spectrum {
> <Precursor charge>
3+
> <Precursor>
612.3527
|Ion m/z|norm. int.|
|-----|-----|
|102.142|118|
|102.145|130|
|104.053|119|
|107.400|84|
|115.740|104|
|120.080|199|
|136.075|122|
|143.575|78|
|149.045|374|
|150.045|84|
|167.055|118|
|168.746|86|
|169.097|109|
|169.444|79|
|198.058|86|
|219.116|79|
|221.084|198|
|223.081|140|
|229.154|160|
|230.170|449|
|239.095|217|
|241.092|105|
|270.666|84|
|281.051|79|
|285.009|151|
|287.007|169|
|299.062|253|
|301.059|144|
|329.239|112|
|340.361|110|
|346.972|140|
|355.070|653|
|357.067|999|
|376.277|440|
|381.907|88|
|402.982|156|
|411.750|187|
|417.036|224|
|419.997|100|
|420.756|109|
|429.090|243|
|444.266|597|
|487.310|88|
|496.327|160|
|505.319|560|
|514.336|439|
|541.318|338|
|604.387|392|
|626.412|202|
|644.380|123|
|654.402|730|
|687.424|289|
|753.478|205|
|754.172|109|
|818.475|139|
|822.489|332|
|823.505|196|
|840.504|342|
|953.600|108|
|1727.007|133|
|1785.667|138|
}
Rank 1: [TMT6plex]-VDPLVSLMM[Oxidation]VEK[TMT6plex] (low, 50%); else [TMT6plex]-VDPLVSLM[Oxidation]MVEK[TMT6plex] (low, 50%)
Measured neutral mass: 1834.036 Da
Fragment annotation (top candidate):
376.277 → y1
505.319 → y2
604.387 → y3
329.239 → b1
444.266 → b2
541.318 → b3
654.402 → b4
753.478 → b5
840.504 → b6
487.310 → y2-H2O
687.424 → y4-CH4SO
822.489 → b6-H2O
626.412 → a4
104.053 → imm(M)
230.170 → whole tag

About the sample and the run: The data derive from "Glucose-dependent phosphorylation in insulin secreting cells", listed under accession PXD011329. Source organism: Rattus norvegicus. Sample conditions: strain: INS-1E; material: cell lysate; medium: Krebs-Ringer bicarbonate HEPES buffer; multiplexed conditions: high glucose 16.7 mM and low glucose 2.5 mM at 5, 30 and 60 min. The sample was digested using trypsin. Data were collected on LTQ Orbitrap Elite.